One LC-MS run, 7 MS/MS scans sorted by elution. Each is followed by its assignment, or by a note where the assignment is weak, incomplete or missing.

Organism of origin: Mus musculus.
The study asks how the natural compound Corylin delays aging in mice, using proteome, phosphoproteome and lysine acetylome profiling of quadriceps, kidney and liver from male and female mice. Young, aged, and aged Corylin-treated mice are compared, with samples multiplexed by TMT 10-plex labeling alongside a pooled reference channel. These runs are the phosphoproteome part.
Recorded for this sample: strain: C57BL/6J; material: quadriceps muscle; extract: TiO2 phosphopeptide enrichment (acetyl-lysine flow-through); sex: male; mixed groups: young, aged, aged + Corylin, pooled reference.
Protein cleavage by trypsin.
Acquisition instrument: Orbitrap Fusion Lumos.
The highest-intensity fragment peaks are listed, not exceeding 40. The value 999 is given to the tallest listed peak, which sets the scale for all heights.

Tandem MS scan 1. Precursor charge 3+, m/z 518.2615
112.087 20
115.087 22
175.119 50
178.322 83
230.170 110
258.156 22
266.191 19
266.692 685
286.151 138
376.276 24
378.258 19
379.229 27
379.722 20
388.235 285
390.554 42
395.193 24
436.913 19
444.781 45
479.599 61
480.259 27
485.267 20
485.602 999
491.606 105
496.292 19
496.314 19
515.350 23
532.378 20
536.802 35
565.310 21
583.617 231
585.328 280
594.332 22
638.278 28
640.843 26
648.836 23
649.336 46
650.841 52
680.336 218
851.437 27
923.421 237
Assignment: [Acetyl]-SRPLS[Phospho]DQDK[TMT6plex]R, near certain
Precursor mass error: +1.1 ppm; Intensity explained: 78%; Bonds covered: 5 of 9; Order not shown by the fragments: S1-R2, P3-L4, S5-D6, Q7-D8
Ions assigned: y1 (175.119) | y2 (532.378) | y2²⁺ (266.692) | y4²⁺ (388.235) | b2 (286.151) | b4 (496.292) | y2-NH3 (515.350) | y4-H2O²⁺ (379.229) | y4-NH3²⁺ (379.722) | y6-H3PO4²⁺ (480.259) | y7-H3PO4²⁺ (536.802) | y8-H3PO4²⁺ (585.328) | b5-H3PO4 (565.310) | b6-H3PO4 (680.336) | b8-H3PO4 (923.421) | b9-H3PO4²⁺ (640.843) | a2 (258.156) | precursor-H3PO4³⁺ (485.602) | R-NH3 immonium (112.087) | tag ion (230.170)

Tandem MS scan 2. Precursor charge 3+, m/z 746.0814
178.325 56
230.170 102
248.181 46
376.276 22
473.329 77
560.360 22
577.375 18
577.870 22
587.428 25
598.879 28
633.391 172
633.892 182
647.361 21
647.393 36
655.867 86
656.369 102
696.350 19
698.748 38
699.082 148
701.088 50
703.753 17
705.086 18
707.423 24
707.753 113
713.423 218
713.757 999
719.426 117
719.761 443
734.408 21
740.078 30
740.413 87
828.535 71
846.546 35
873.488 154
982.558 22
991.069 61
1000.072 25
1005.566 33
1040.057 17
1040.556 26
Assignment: [TMT6plex]-K[TMT6plex]GTTPPRS[Phospho]PESSPK[TMT6plex], near certain
Precursor mass error: -0.4 ppm; Intensity explained: 33%; Bonds covered: 8 of 13; Order not shown by the fragments: G2-T4, P5-R7, P9-E10
Ions assigned: y1 (376.276) | y2 (473.329) | y3 (560.360) | y4 (647.393) | y6 (873.488) | b1 (587.428) | b4 (846.546) | b7²⁺ (598.879) | b4-H2O (828.535) | b8-H3PO4²⁺ (633.391) | precursor-H3PO4³⁺ (713.423) | precursor-H2O³⁺ (740.078) | precursor-NH3³⁺ (740.413) | tag ion (230.170) | b8-H3PO4²⁺+i (633.892)

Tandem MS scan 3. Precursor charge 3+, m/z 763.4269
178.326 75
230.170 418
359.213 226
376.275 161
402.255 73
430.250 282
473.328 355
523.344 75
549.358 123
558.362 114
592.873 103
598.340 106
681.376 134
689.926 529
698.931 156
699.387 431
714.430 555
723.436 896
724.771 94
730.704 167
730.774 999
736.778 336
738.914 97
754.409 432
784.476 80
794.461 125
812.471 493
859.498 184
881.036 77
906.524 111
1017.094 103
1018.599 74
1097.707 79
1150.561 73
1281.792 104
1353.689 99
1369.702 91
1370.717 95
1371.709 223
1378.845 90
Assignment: [TMT6plex]-EAPATLPPSPTK[TMT6plex]S[Phospho]PK[TMT6plex], very likely
Precursor mass error: -9.1 ppm; Intensity explained: 58%; Bonds covered: 7 of 14; Order not shown by the fragments: P3-A4, P7-S13
Ions assigned: y1 (376.275) | y2 (473.328) | y9²⁺ (738.914) | b1 (359.213) | b2 (430.250) | b4 (598.340) | b5 (699.387) | b6 (812.471) | y6-H3PO4 (1097.707) | y6-H3PO4²⁺ (549.358) | y7-H3PO4²⁺ (592.873) | y8-H3PO4 (1281.792) | y9-H3PO4 (1378.845) | y9-H3PO4²⁺ (689.926) | y13-H3PO4²⁺ (881.036) | b5-H2O (681.376) | b6-H2O (794.461) | b13-H3PO4²⁺ (859.498) | a2 (402.255) | a6 (784.476) | precursor-H3PO4³⁺ (730.774) | tag ion (230.170)

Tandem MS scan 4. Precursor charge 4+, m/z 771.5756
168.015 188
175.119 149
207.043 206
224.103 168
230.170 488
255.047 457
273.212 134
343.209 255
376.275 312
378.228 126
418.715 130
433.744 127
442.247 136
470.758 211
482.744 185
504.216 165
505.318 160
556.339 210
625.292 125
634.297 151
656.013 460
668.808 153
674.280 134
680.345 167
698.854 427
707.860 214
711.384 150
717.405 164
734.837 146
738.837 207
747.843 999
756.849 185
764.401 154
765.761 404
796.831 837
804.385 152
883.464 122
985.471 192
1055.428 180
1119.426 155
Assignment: [TMT6plex]-S[Phospho]RTLS[Phospho]QSSESGTLPSGPPGHTM[Oxidation]EVSC[Methylthio], toss-up; else [TMT6plex]-SRT[Phospho]LS[Phospho]QSSESGTLPSGPPGHTM[Oxidation]EVSC[Methylthio], toss-up
Ions assigned, assuming the first: y1 (168.015) | y2 (255.047) | y10 (1119.426) | y10-CH4SO (1055.428) | b3-H3PO4 (556.339) | b5-H3PO4²⁺ (418.715) | b6-H3PO4²⁺ (482.744) | b9-H3PO4²⁺ (634.297) | b9-H2O²⁺ (674.280) | b12-H3PO4²⁺ (756.849) | b12-H2O²⁺ (796.831) | tag ion (230.170)

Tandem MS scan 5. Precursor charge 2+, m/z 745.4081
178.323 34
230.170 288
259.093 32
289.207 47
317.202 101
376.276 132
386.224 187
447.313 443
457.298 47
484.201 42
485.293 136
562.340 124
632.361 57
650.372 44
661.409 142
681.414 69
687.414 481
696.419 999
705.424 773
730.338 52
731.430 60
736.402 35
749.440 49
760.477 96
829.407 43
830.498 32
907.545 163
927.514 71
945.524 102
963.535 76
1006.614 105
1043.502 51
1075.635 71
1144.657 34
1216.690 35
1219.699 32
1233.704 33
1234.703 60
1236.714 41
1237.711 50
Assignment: [TMT6plex]-SS[Phospho]VFVVDAK[TMT6plex], near certain
Precursor mass error: +1.4 ppm; Intensity explained: 64%; Bonds covered: 8 of 8; Order not shown by the fragments: none
Ions assigned: y1 (376.276) | y2 (447.313) | y3 (562.340) | y4 (661.409) | y5 (760.477) | y6 (907.545) | y7 (1006.614) | b1 (317.202) | b2 (484.201) | b4 (730.338) | b5 (829.407) | b7 (1043.502) | y8-H3PO4 (1075.635) | b2-H3PO4 (386.224) | b3-H3PO4 (485.293) | b4-H3PO4 (632.361) | b5-H3PO4 (731.430) | b6-H3PO4 (830.498) | b7-H3PO4 (945.524) | a1 (289.207) | precursor-H3PO4²⁺ (696.419) | precursor-H2O²⁺ (736.402) | tag ion (230.170)

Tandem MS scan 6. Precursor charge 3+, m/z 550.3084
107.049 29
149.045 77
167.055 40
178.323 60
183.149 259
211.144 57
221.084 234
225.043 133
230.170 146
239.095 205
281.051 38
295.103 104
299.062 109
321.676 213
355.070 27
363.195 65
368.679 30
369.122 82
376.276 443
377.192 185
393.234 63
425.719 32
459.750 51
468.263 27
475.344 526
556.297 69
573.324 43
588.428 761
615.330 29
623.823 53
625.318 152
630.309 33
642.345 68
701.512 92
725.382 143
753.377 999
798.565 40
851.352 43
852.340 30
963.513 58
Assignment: [TMT6plex]-YYS[Phospho]QPILVK[TMT6plex], near certain
Precursor mass error: -0.6 ppm; Intensity explained: 63%; Bonds covered: 7 of 8; Order not shown by the fragments: S3-Q4
Ions assigned: y1 (376.276) | y2 (475.344) | y3 (588.428) | y4 (701.512) | y5 (798.565) | b1 (393.234) | b2 (556.297) | b4 (851.352) | b3-H3PO4 (625.318) | b4-H3PO4 (753.377) | b6-H3PO4 (963.513) | PI-CO internal (183.149) | PI internal (211.144) | tag ion (230.170)

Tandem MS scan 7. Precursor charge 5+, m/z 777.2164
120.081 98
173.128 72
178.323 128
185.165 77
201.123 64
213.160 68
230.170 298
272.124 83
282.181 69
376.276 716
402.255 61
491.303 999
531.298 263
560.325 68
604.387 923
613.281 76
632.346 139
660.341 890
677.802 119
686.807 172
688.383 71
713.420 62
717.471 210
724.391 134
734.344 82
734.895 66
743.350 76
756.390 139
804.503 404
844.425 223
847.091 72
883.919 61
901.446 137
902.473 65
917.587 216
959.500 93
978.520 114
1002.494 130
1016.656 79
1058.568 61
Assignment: [TMT6plex]-ATEEPSGTGS[Phospho]DELIK[TMT6plex]SDQVNGVLVLSLLDK[TMT6plex], very likely
Precursor mass error: -1.9 ppm; Intensity explained: 79%; Bonds covered: 13 of 29; Order not shown by the fragments: A1-T2, P5-S6, G9-L23
Ions assigned: y1 (376.276) | y2 (491.303) | y3 (604.387) | y4 (717.471) | y5 (804.503) | y6 (917.587) | y7 (1016.656) | b2 (402.255) | b3 (531.298) | b4 (660.341) | b6 (844.425) | b7 (901.446) | b8 (1002.494) | b15-H3PO4²⁺ (978.520) | a4 (632.346) | LS-CO internal (173.128) | VL-CO internal (185.165) | LS internal (201.123) | VL internal (213.160) | K[TMT6plex]SD internal (560.325) | K[TMT6plex]SDQ internal (688.383) | tag ion (230.170)